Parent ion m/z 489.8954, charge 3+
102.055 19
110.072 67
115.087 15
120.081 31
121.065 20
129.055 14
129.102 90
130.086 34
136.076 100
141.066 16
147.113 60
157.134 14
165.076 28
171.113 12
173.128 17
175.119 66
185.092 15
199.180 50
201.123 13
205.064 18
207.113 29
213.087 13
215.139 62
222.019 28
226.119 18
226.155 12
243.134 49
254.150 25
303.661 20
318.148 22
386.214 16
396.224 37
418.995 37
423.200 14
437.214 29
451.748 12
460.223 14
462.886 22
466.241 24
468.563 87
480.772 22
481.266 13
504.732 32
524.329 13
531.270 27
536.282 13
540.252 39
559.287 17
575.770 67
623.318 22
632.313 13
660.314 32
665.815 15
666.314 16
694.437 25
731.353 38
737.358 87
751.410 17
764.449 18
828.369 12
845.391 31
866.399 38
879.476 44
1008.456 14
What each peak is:
mz,ion
147.113,y1
531.270,y3
660.314,y4
731.353,y5
845.391,y6
423.200,y6^2+
1008.456,y7
504.732,y7^2+
540.252,y8^2+
575.770,y9^2+
632.313,y10^2+
205.064,b2
318.148,b3
460.223,b5
129.102,y1-18
130.086,y1-17
828.369,y6-17
141.066,b2-64
254.150,b3-64
396.224,b5-64
559.287,b6-64
468.563,p-64^3+
102.055,immonium E
136.076,immonium Y
Plausible peptides:
  M[Oxidation]GIAAYNAEC[Nethylmaleimide]RK (firm)
PTMs: oxidation on M1 and N-ethylmaleimide on C10
Formula: C61H98N18O20S2
Mass error: -0.2 ppm
Intensity explained: 44%
Cleavages seen: 9 of 11
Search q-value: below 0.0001
From protein: Isoleucine--tRNA ligase, cytoplasmic (IleRS, Q8MSW0)
Order taken from the database: M1-G2, C10-R11

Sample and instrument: Source species: Drosophila melanogaster. Recorded for this sample: strain: S2R+; material: cells; genotype: control knockdown (lacZ dsRNA). For digestion, trypsin was used. The measurements used Q Exactive Plus as the mass spectrometer and HCD for fragmentation.